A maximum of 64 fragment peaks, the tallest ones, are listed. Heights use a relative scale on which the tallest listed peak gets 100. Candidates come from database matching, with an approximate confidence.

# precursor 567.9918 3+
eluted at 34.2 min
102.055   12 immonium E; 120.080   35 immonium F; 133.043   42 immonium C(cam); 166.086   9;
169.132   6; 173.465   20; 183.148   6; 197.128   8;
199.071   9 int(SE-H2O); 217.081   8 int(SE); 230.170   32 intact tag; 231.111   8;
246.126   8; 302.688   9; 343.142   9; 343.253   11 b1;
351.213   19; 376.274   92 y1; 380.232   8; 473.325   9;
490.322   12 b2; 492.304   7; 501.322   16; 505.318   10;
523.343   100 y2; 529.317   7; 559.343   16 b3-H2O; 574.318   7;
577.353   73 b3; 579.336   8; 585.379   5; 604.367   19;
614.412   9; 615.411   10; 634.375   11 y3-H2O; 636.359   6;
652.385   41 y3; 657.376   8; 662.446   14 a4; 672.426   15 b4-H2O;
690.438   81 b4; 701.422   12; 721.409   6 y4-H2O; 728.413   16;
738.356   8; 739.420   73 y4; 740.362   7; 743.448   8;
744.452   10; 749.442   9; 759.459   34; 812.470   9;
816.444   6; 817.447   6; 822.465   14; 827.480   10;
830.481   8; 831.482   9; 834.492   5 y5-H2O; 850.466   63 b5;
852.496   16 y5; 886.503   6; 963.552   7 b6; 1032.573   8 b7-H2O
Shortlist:
* (tmt)-LFSIC(cam)LSEFK(tmt)	99%
Mods: a TMT 6/10/11-plex tag on the N-terminus, carbamidomethylation on C5 and a TMT 6/10/11-plex tag on K10 | Calculated mass: 1700.9577 Da | Error: -2.4 ppm | Intensity explained: 66% | Protein: Large ribosomal subunit protein uL10 (CTHT_0025680, G0S616)
Probably mixed in: (tmt)-ASWLELLSHLHLMEK(tmt) (4+), giving y2 505.318, b3 574.318, y3 636.359, y4 749.442, b5 816.444, y5 886.503

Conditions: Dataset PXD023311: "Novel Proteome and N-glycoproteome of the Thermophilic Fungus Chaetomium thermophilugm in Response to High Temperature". The sample material stems from Thermochaetoides thermophila. The sample was digested using trypsin. Recorded with HCD fragmentation (instrument: Q Exactive Plus).